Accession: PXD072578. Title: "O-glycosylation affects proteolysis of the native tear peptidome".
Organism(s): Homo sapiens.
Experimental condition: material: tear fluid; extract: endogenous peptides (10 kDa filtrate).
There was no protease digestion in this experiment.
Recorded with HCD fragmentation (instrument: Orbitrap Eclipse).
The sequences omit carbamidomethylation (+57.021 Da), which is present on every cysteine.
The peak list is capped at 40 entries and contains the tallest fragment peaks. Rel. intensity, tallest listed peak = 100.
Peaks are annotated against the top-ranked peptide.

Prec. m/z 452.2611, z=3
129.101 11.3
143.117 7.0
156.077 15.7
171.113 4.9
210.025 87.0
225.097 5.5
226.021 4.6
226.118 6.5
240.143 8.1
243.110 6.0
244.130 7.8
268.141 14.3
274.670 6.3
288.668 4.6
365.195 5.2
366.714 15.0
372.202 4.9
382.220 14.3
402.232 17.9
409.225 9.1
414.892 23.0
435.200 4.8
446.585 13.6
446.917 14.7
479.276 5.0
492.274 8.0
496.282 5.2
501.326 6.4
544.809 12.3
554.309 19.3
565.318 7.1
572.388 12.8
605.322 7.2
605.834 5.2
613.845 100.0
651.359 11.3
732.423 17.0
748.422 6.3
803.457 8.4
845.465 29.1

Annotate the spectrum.
613.845 (y11²⁺); 845.465 (y8); 554.309 (y5); 446.917 (p-NH3³⁺ iso1); 382.220 (y3-H2O); 446.585 (p-NH3³⁺); 651.359 (y6); 244.130 (y2); 605.322 (y11-NH3²⁺); 565.318 (y10²⁺); 226.118 (y2-H2O); 748.422 (y7); 479.276 (PQRP internal)

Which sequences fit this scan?
1) KPQRPPPPGRPQ 0.99

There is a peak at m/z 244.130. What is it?
The ion y2 accounts for m/z 244.130: the last 2 residues (PQ), charge 1+.

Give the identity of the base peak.
m/z 613.845 corresponds to y11²⁺, i.e. the last 11 residues (PQRPPPPGRPQ), charge 2+.

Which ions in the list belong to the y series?
y2, y5, y6, y7, y8, y10 and y11.